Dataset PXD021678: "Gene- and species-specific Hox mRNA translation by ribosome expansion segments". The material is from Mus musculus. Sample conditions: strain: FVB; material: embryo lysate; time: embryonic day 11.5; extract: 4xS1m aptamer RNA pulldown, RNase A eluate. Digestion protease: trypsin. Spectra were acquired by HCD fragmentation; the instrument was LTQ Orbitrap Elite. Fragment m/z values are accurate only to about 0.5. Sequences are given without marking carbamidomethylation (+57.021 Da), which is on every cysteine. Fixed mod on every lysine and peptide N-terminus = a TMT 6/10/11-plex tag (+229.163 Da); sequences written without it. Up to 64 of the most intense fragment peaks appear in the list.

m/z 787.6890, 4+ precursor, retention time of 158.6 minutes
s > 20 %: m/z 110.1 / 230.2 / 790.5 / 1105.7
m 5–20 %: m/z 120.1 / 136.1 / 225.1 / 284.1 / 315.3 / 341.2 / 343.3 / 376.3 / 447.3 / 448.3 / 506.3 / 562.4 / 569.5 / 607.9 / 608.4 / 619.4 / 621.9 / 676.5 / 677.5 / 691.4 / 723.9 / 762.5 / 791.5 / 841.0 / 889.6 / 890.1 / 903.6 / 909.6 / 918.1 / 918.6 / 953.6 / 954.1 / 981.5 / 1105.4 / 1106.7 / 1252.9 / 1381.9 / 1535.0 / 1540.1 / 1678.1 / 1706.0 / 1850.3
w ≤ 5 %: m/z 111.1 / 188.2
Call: LYIGNLSDHAGPADLESVFKDAK
Confidence: very high, 99%
Other contenders: none in contention
Theoretical neutral mass: 3146.7220 Da; Mass error: +1.5 ppm; Share of listed intensity explained: 69%; Backbone bonds with an ion: 16 of 22; From protein: Insulin-like growth factor 2 mRNA-binding protein 3 (Igf2bp3, Q9CPN8); Protein positions: 4-26; Protein's organism: Mus musculus; Precursor neutral mass: 3146.727 Da
Annotated peaks: 110.1 (immonium H) | 120.1 (immonium F) | 136.1 (immonium Y) | 315.3 (a1) | 343.3 (b1) | 376.3 (y1) | 447.3 (y2) | 448.3 (y2 isotope) | 506.3 (b2) | 562.4 (y3) | 619.4 (b3) | 621.9 (b9^2) | 676.5 (b4) | 691.4 (y8^2) | 762.5 (a5) | 790.5 (b5) | 791.5 (b5 isotope) | 841.0 (y11^2) | 889.6 (y12^2) | 903.6 (b6) | 918.1 (y13^2) | 953.6 (y14^2) | 1105.7 (b8) | 1106.7 (b8 isotope) | 1252.9 (y7) | 1381.9 (y8)